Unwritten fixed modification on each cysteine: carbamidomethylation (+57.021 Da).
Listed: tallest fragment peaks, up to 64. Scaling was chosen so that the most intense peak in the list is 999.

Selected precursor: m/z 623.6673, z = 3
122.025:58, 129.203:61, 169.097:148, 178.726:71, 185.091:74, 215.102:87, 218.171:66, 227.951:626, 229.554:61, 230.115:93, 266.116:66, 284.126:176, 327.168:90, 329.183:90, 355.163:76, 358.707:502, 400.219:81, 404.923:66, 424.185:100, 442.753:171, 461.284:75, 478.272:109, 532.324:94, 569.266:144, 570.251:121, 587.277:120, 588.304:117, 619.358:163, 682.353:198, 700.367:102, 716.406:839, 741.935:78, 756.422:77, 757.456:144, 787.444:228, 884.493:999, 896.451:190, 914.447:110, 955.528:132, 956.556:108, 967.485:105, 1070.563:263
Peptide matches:
1) QTAASAGLVDAPAPSAASRK (99%)
Modified residues: none | Elemental formula: C78H133N25O28 | Monoisotopic mass: 1867.9752 Da | Error: +2.6 ppm | Backbone bonds with an ion: 11 of 19 | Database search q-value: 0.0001 | Protein match: Synapsin-2 (Syn2, Q64332) | Taxon: Mus musculus | Precursor neutral mass: 1867.980 Da | Residues whose order the peaks leave open: Q1-T2, A3-G7, A17-K20
Matched peaks: 169.10 -> AP internal, 185.09 -> PS internal, 215.10 -> VD internal, 230.12 -> b2, 284.13 -> b3-NH3, 327.17 -> APSA internal, 329.18 -> SAGL internal, 355.16 -> b4-NH3, 358.71 -> y7²⁺, 442.75 -> y9²⁺, 461.28 -> y4, 478.27 -> y10²⁺, 532.32 -> y5, 569.27 -> b7-H2O, 570.25 -> b7-NH3, 587.28 -> b7, 619.36 -> y6, 682.35 -> b8-H2O, 700.37 -> b8, 716.41 -> y7, 787.44 -> y8, 884.49 -> y9, 896.45 -> b10-H2O, 914.45 -> b10, 955.53 -> y10, 967.49 -> b11-H2O, 1070.56 -> y11

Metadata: Organisms in this study: Mus musculus and Heterocephalus glaber. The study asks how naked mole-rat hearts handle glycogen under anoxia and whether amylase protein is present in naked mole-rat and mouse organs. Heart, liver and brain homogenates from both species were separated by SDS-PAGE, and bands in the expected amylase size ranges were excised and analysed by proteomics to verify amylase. The sample: extract: in-gel tryptic digest. Protease for the digest: trypsin. How were the spectra acquired? On Orbitrap Exploris 480, using HCD.